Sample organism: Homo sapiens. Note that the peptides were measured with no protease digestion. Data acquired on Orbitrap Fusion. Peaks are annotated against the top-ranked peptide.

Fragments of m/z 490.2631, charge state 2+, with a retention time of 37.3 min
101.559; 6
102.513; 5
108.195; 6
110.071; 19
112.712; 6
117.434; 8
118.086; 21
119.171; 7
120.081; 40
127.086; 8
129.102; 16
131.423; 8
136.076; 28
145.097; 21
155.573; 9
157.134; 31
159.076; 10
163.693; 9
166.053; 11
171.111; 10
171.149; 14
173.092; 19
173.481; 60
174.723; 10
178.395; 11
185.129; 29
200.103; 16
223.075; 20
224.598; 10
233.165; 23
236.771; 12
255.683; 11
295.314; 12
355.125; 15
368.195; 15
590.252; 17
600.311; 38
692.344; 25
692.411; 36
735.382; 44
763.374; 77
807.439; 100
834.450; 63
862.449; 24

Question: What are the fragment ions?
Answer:
ion	m/z
y1	118.086
y6	692.411
y7	807.439
b2	173.092
b6	600.311
b7	763.374
b8	862.449
a2	145.097
a7	735.382
a8	834.450
imm(Y)	136.076

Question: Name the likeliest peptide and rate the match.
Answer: {"ATDGRVYVV": 0.99}

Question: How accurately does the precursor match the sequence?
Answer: Theory gives m/z 490.2640; the error is then -1.8 ppm.

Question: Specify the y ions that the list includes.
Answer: y1, y6 and y7.

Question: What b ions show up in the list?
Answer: b2, b6, b7 and b8.

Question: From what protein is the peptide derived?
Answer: Actin maturation protease (ACTMAP, Q5BKX5), residues 320 to 328.